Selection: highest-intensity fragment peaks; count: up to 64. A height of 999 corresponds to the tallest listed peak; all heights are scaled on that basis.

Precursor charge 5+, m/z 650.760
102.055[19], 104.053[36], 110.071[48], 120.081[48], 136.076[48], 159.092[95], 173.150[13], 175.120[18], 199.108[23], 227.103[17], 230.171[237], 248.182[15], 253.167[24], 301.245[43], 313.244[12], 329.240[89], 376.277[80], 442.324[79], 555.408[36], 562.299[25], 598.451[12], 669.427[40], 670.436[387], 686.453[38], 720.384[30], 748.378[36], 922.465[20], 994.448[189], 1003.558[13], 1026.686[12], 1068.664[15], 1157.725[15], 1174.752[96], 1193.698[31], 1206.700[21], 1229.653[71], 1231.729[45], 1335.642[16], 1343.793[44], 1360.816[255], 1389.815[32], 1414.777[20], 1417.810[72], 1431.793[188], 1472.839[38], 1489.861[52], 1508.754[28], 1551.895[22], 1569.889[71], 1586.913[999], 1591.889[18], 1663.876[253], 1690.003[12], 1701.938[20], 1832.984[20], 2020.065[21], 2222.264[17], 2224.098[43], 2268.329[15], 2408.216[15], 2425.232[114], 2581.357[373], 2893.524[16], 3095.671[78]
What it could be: {"(+229.16)-VLIDIREYWMDPEGEMK(+229.16)PGRK(+229.16)": 0.99}
Calculated monoisotopic mass: 3248.7658 Da | Bond coverage: 14 of 20 | Order taken from the database: I5-E7, G14-E15, M16-K17, P18-R20
Interpreted peaks:
102.055[19] [E immonium], 104.053[36] [M immonium], 110.071[48] [?], 120.081[48] [?], 136.076[48] [Y immonium], 159.092[95] [W immonium], 173.150[13] [?], 175.120[18] [?], 199.108[23] [int PE-CO], 227.103[17] [int PE], 230.171[237] [tag ion], 248.182[15] [?], 253.167[24] [?], 301.245[43] [a_1], 313.244[12] [?], 329.240[89] [b_1], 376.277[80] [y_1], 442.324[79] [b_2], 555.408[36] [b_3], 562.299[25] [int IREY], 598.451[12] [?], 669.427[40] [y_4-NH3], 670.436[387] [b_4], 686.453[38] [y_4], 720.384[30] [?], 748.378[36] [?], 922.465[20] [?], 994.448[189] [?], 1003.558[13] [?], 1026.686[12] [y_5-NH3], 1068.664[15] [b_7], 1157.725[15] [y_6-NH3], 1174.752[96] [y_6], 1193.698[31] [?], 1206.700[21] [?], 1229.653[71] [?], 1231.729[45] [b_8], 1335.642[16] [?], 1343.793[44] [y_8-NH3], 1360.816[255] [y_8], 1389.815[32] [a_9], 1414.777[20] [?], 1417.810[72] [b_9], 1431.793[188] [?], 1472.839[38] [y_9-NH3], 1489.861[52] [y_9], 1508.754[28] [?], 1551.895[22] [?], 1569.889[71] [y_10-NH3], 1586.913[999] [y_10], 1591.889[18] [?], 1663.876[253] [b_11], 1690.003[12] [?], 1701.938[20] [y_11], 1832.984[20] [y_12], 2020.065[21] [?], 2222.264[17] [?], 2224.098[43] [?], 2268.329[15] [?], 2408.216[15] [?], 2425.232[114] [?], 2581.357[373] [?], 2893.524[16] [?], 3095.671[78] [?]

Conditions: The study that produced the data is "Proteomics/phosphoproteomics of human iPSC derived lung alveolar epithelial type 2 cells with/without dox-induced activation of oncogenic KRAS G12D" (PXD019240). In terms of species, the sample is from Homo sapiens. Protein digestion was performed with trypsin. Measurements were performed with Q Exactive HF-X as the instrument. Peaks come from MaxQuant's processed lists, in which most multiply charged fragments are given as 1+.